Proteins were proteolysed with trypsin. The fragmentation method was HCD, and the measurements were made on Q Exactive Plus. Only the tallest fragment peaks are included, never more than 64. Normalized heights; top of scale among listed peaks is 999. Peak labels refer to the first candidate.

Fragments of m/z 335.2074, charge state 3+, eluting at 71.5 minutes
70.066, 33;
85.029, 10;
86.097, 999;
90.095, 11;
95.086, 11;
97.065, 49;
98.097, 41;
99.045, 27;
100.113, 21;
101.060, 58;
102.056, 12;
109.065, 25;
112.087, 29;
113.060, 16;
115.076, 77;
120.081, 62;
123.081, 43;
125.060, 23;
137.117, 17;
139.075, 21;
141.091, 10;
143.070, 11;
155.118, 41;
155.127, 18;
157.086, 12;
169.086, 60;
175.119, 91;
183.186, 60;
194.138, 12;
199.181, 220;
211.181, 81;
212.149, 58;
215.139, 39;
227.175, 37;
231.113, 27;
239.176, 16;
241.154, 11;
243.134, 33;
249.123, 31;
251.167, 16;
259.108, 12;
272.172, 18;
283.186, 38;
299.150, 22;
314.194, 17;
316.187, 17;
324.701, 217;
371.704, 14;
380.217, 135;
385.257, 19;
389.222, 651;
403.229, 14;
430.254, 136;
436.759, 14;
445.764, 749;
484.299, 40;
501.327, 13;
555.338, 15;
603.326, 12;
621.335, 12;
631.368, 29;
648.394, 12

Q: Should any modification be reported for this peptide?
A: No.

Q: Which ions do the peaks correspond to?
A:
y1 +R: 175.119
y4 +GLR: 501.327
y4++: 251.167
y5 +F: 648.394
y5++: 324.701
y6++ +E: 389.222
y7++ +L: 445.764
b2 +LL: 227.175
y2-NH3: 314.194
y4-NH3: 484.299
y5-NH3: 631.368
y5-NH3++: 316.187
y6-H2O++: 380.217
y7-H2O++: 436.759
a2: 199.181
internal LE-CO: 215.139
internal LE: 243.134
immonium L/I: 86.097
immonium E: 102.056
immonium R-NH3: 112.087
immonium F: 120.081

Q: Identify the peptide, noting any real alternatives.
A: LLEFGLRR, high

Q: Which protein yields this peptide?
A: Nicotinate phosphoribosyltransferase (Naprt, Q9VQX4), residues 177 to 184.

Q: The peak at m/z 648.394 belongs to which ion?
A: At m/z 648.394 the ion is y5, which denotes the last 5 residues (FGLRR), charge 1+.

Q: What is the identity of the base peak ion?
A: The signal at m/z 86.097 corresponds to immonium L/I, namely the immonium ion of leucine or isoleucine.

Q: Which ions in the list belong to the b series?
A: b2.